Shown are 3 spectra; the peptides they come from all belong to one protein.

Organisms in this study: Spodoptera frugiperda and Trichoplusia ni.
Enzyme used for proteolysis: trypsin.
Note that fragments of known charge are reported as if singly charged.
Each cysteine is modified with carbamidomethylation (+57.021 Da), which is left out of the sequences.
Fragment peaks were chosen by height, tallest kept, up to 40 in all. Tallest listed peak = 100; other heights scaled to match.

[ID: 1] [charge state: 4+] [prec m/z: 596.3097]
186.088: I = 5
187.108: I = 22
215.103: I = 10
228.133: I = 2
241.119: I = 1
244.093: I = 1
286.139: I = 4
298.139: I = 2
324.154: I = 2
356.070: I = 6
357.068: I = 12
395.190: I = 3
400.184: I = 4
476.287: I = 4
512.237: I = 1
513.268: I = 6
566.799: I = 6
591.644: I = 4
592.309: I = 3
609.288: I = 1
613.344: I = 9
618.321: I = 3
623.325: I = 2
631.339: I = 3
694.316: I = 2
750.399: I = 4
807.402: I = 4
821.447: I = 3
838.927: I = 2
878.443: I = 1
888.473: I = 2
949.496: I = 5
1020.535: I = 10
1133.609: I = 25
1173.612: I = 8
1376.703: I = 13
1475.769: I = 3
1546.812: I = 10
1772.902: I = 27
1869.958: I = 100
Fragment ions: int AN = 186.088 | a2+ = 187.108 | b2+ = 215.103 | int NL = 228.133 | int DQ = 244.093 | b3+ = 286.139 | int PEA = 298.139 | int PPE = 324.154 | int PPEA = 395.190 | b4+ = 400.184 | y4+ = 476.287 | int PEAVD = 512.237 | b5+ = 513.268 | y16+++ = 591.644 | b6-H2O+ = 592.309 | int PPEAVD = 609.288 | y5+ = 613.344 | y11++ = 631.339 | y6+ = 750.399 | y7+ = 821.447 | y16-NH3++ = 878.443 | y8+ = 949.496 | y9+ = 1020.535 | y10+ = 1133.609 | y12+ = 1376.703 | y13+ = 1475.769 | y14+ = 1546.812 | y16+ = 1772.902 | y17+ = 1869.958
Candidates, best first:
* DVANLPPEAVDQLAQAHHTLSR, confident

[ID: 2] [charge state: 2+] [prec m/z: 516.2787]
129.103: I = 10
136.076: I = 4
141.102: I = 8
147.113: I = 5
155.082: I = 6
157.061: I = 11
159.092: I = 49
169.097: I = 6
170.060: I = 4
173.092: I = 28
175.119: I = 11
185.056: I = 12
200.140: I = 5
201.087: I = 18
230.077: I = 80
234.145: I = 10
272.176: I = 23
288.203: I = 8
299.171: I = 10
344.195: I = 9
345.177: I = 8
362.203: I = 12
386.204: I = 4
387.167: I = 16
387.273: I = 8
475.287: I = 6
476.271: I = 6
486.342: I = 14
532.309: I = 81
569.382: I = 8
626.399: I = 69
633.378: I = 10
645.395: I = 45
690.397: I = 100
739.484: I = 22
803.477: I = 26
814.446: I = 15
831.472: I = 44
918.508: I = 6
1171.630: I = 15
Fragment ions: y1-H2O+ = 129.103 | y1+ = 147.113 | imm W = 159.092 | a2+ = 173.092 | b2+ = 201.087 | y2+ = 234.145 | int GIQ = 299.171 | y3-H2O+ = 344.195 | y3-NH3+ = 345.177 | y3+ = 362.203 | int GIQS = 386.204 | b3+ = 387.167 | y4+ = 475.287 | y5+ = 532.309 | y6+ = 645.395 | y7-NH3+ = 814.446 | y7+ = 831.472
Candidates, best first:
* AEWIGIQSK, confident

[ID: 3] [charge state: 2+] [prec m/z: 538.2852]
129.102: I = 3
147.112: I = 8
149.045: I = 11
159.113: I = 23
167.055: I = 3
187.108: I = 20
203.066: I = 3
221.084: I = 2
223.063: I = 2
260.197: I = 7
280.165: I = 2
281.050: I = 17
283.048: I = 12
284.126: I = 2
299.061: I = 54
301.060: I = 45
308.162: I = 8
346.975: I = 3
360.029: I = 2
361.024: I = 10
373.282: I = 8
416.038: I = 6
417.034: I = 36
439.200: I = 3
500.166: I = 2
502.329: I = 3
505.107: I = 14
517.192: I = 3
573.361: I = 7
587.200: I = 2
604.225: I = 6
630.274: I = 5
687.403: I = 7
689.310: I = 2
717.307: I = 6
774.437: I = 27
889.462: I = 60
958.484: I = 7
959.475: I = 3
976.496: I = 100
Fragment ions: y1-H2O+ = 129.102 | y1+ = 147.112 | a2+ = 159.113 | b2+ = 187.108 | int SD = 203.066 | y2+ = 260.197 | b3-H2O+ = 284.126 | y3+ = 373.282 | y4+ = 502.329 | y5+ = 573.361 | y6+ = 687.403 | y7+ = 774.437 | y8+ = 889.462 | y9-H2O+ = 958.484 | y9-NH3+ = 959.475 | y9+ = 976.496
Candidates, best first:
* VSDSNAEIIK, confident

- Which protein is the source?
  Protein lava lamp-like (LOC113508037, A0A7E5X0V2, Trichoplusia ni).